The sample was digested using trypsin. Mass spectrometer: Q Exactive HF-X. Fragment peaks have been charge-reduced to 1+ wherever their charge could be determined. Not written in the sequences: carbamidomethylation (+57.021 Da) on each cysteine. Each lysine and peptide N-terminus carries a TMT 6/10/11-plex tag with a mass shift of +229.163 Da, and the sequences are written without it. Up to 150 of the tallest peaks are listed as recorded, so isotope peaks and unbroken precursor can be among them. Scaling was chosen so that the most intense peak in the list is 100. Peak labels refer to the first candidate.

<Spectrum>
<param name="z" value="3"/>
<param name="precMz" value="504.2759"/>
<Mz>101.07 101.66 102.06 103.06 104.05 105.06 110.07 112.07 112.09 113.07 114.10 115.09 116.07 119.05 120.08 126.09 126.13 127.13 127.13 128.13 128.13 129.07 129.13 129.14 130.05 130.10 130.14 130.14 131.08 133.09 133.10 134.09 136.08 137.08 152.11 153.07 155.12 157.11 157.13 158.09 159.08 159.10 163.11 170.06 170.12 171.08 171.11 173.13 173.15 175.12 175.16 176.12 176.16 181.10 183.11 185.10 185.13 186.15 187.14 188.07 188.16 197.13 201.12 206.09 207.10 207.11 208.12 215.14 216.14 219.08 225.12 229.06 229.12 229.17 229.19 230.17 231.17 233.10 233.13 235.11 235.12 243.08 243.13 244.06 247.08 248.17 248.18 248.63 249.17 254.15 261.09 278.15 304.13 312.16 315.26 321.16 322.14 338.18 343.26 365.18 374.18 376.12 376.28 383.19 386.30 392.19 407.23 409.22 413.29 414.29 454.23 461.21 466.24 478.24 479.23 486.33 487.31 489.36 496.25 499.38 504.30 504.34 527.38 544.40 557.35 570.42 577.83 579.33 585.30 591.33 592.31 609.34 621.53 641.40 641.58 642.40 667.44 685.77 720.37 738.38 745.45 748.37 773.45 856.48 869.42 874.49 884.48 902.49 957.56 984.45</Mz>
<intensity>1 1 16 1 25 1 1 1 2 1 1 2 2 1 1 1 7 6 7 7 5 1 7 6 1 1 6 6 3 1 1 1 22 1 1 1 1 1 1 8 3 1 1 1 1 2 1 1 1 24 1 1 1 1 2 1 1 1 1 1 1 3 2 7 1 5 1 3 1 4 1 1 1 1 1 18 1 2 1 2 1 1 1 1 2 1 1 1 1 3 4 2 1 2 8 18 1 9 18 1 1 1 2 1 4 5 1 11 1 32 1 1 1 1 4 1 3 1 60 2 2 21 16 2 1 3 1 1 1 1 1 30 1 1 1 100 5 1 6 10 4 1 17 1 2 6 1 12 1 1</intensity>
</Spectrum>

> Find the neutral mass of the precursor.
Neutral mass: 1509.806 Da; formula: (m/z − 1.00728) × 3.

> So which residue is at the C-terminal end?
Arginine, R.

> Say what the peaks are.
Imm-E (102.06); Imm-E M+1 (103.06); Imm-M (104.05); Imm-M M+1 (105.06); Imm-R-NH3 (112.09); tag reporter (126.13); tag reporter (127.13); tag reporter (127.13); tag reporter (128.13); tag reporter (128.13); tag reporter (129.13); tag reporter (129.14); tag reporter (130.14); tag reporter (130.14); int(SA-CO) (131.08); Imm-Y (136.08); Imm-Y M+1 (137.08); y1-H2O (157.11); int(AL-CO) (157.13); y1-NH3 (158.09); int(SA) (159.08); y1-NH3 M+1 (159.10); int(IS-CO) (173.13); y1 (175.12); y1 M+1 (176.12); int(IS-H2O) (183.11); int(AL) (185.13); int(IS) (201.12); int(AY-CO) (207.11); int(AY-CO) M+1 (208.12); int(EI-CO) (215.14); int(EI-CO) M+1 (216.14); int(DM-CO) (219.08); int(EI-H2O) (225.12); int(LD) (229.12); cleaved tag (230.17); cleaved tag M+1 (231.17); int(ME-CO) (233.10); int(AY) (235.11); int(ME-H2O) (243.08); int(EI) (243.13); int(DM) (247.08); y4++ (248.63); int(ME) (261.09); int(SAY-H2O) (304.13); a1 (315.26); y2-NH3 (321.16); int(SAY) (322.14); y2 (338.18); b1 (343.26); int(DME) (376.12); a2 (386.30); y3-NH3 (392.19); y3 (409.22); b2 (414.29); y4-H2O (478.24); y4-NH3 (479.23); y4 (496.25); a3 (499.38); b3 (527.38); y5-H2O (591.33); y5-NH3 (592.31); y5 (609.34); b4 (642.40); y6-H2O (720.37); y6 (738.38); a5 (745.45); b5 (773.45); y7 (869.42); a6 (874.49); b6-H2O (884.48); b6 (902.49); y8 (984.45)

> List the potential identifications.
LALDMEISAYR
Confidence: very high, 99%

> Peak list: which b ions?
b1, b2, b3, b4, b5 and b6.

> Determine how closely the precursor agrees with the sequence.
The error is -0.4 ppm relative to the theoretical m/z of 504.2761.